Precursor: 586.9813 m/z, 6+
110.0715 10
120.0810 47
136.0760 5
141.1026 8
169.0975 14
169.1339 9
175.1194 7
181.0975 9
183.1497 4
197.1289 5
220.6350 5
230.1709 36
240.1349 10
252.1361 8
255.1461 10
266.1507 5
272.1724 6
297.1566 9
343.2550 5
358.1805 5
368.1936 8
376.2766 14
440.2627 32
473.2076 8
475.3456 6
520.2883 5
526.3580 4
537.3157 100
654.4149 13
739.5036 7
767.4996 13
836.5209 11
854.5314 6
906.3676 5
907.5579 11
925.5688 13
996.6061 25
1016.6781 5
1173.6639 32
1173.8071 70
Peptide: K(+229.16)PAAGLSAAPVPTAPAAGAPLM(+15.99)DFGNDFVPPAPR
ID confidence: about even
Close rivals: (+229.16)-KPAAGLSAAPVPTAPAAGAPLM(+15.99)DFGNDFVPPAPR (less likely)
From protein: Reticulon-4 (RTN4, Q9NQC3) | Protein's organism: Homo sapiens | Observed mass: 3515.844 Da
Marked peaks for the leading candidate:
120.0810,imm(F)
141.1026,int PA-28
169.0975,int PA
169.1339,int PV-28
175.1194,y1
197.1289,int PV
220.6350,y4^2
230.1709,intact tag
240.1349,int PAA
255.1461,y2-17
266.1507,int PPA
272.1724,y2
297.1566,int PAAG
358.1805,int PLM(+15.99)
368.1936,int PAAGA
440.2627,y4
473.2076,int PLM(+15.99)D
520.2883,y5-17
526.3580,b3
537.3157,y5
654.4149,b5
739.5036,a6
767.4996,b6
836.5209,b7-18
854.5314,b7
907.5579,b8-18
925.5688,b8
996.6061,b9

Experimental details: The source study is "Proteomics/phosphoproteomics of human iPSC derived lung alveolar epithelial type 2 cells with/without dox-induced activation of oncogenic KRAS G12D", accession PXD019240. The sample was taken from Homo sapiens. Conditions of this sample: strain: iPSC line with NKX2-1 GFP and SFTPC tdTomato reporters; material: iPSC-derived alveolar epithelial type 2 cells; genotype: doxycycline-inducible KRAS G12D in AAVS1; extract: whole proteome; tmt mix: doxycycline vs vehicle. Peptides were generated by digestion with trypsin. Instrument for these spectra: Q Exactive HF-X. Multiply charged fragments may be listed at their singly charged m/z, since the data were charge-deconvoluted.